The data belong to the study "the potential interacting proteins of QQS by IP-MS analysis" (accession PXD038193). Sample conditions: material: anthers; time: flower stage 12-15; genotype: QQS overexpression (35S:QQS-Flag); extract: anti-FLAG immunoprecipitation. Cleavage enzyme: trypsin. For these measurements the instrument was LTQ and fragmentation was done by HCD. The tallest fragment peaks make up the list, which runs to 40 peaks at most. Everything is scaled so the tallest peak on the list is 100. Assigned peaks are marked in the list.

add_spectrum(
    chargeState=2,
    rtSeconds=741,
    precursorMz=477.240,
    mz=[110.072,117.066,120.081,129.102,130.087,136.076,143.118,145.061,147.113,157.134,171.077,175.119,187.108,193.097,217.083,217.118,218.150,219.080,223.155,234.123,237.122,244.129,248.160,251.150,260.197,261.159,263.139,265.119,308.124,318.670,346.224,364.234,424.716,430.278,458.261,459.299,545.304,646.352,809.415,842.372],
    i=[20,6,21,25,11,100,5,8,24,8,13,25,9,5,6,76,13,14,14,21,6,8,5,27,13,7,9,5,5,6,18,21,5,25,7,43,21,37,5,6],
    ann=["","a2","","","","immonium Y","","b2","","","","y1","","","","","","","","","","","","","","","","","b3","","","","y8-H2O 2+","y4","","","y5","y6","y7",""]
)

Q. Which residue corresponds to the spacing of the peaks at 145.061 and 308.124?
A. The match is tyrosine (Y): gap 163.063, residue mass 163.063.

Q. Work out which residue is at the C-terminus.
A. Arginine (R)

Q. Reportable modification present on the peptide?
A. Modifications to report: none.

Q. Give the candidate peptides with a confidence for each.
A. SGYTDGVVR [99%]